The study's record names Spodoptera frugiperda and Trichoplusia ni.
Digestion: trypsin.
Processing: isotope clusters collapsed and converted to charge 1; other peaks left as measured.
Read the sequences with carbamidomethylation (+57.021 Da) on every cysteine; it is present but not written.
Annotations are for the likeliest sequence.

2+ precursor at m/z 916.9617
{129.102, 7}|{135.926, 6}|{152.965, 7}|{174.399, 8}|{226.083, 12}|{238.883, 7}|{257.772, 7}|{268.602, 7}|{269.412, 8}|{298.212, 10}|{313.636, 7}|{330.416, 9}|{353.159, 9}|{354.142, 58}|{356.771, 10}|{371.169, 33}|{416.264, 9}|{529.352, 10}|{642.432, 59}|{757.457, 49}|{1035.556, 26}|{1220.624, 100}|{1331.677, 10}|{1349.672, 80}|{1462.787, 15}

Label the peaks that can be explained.
416.26 y4, 529.35 y5 +L, 642.43 y6 +L, 757.46 y7 +N[+0.9840], 1035.56 y9 +YD, 1220.62 y11 +GQ, 1349.67 y12 +E, 371.17 b3 +QNQ, 1331.68 y12-H2O, 226.08 b2-NH3, 353.16 b3-H2O, 354.14 b3-NH3

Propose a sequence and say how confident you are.
1) QNQIEGQYDN[+0.9840]LLGLAR 99%

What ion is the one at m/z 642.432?
The signal at m/z 642.432 corresponds to y6, namely the last 6 residues (LLGLAR), charge 1+.